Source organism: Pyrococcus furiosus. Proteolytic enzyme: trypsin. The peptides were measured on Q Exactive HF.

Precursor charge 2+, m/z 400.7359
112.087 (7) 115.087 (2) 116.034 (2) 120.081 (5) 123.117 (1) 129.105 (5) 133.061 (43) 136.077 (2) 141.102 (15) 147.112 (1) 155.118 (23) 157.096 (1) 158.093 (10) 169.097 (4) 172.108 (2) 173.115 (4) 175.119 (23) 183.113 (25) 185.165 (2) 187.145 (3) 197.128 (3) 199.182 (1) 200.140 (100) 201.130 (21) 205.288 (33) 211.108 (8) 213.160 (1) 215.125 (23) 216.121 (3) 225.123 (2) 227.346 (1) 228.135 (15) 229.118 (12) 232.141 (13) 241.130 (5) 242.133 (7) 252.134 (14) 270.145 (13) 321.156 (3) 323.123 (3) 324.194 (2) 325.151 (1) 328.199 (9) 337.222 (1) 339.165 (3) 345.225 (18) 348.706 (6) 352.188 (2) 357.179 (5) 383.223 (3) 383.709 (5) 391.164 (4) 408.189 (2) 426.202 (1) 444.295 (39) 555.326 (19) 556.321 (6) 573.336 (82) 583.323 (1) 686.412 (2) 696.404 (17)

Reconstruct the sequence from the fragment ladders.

Charge 2+ and m/z 400.7359 put the neutral mass of the precursor at 799.457 Da.

y series, read from the C-terminus, starting from water plus a proton (19.018):
y1 175.119: +156.101 = R
y2 232.141: +57.022 = G
y3 345.225: +113.084 = L/I
y4 444.295: +99.070 = V
y5 573.336: +129.041 = E
From the last y ion to the whole peptide (MH+): 227.13 = possibly A + R, or L/I + N, or Q + V (order not shown)

The b-ion series, read from the N-terminus, with a start of 1.007 (one proton):
b2 228.135: +227.128 = possibly A + R, or L/I + N, or Q + V (order not shown)
b3 357.179: +129.044 = E

Together the steps give [227.128 Da]EVLGR, with each open stretch written as its mass. Any L could be I.

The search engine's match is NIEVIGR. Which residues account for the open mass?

- NI: calculated 227.127, observed 227.128
Its calculated mass is 799.455 Da, and the precursor gives 799.457.

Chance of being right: 0.99
What each peak is:
112.09 imm. R-NH3
158.09 y1-NH3
175.12 y1
185.17 internal VI-CO
200.14 a2
211.11 b2-NH3
213.16 internal VI
228.14 b2
229.12 internal EV
232.14 y2
328.20 y3-NH3
339.17 b3-H2O
345.23 y3
357.18 b3
444.30 y4
555.33 y5-H2O
573.34 y5